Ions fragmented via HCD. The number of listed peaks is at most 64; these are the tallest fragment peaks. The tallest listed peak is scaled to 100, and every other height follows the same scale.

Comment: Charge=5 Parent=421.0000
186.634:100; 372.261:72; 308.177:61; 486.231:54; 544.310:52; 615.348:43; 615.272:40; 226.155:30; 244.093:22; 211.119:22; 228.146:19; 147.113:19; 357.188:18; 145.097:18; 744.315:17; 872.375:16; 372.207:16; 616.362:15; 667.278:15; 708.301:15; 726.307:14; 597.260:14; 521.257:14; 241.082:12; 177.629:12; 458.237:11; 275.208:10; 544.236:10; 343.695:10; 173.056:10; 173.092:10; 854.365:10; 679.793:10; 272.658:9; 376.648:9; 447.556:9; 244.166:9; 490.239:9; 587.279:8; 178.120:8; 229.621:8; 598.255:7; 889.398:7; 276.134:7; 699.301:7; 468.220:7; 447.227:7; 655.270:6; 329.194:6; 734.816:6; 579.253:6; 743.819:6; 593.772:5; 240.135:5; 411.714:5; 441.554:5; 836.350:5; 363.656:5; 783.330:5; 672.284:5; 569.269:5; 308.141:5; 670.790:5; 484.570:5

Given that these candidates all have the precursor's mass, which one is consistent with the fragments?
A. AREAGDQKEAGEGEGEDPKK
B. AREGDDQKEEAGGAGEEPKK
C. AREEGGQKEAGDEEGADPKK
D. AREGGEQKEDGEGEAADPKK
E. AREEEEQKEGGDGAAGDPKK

E, which is AREEEEQKEGGDGAAGDPKK. b and y ions that find a matching peak: 6 for A, 8 for B, 10 for C, 8 for D and 21 for E.

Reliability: very likely, 90%
Matched peaks: 147.113 y1, 173.056 internal GD, 178.120 y3-NH3^2, 186.634 y3^2, 211.119 b2-NH3, 226.155 internal PK, 228.146 b2, 244.093 internal EGG, 272.658 y5^2, 275.208 y2, 308.141 b5^2, 308.177 y6^2, 329.194 a3, 343.695 y7^2, 357.188 b3, 363.656 b6-H2O^2, 372.207 y8^2, 372.261 y3, 458.237 a4, 468.220 b4-H2O, 486.231 b4, 544.236 internal REEE, 544.310 y5, 587.279 a5, 593.772 b10^2, 597.260 b5-H2O, 615.272 b5, 615.348 y6, 670.790 b12-H2O^2, 679.793 b12^2, 699.301 b13-H2O^2, 708.301 b13^2, 726.307 b6-H2O, 734.816 b14-H2O^2, 743.819 b14^2, 744.315 b6, 854.365 b7-H2O, 872.375 b7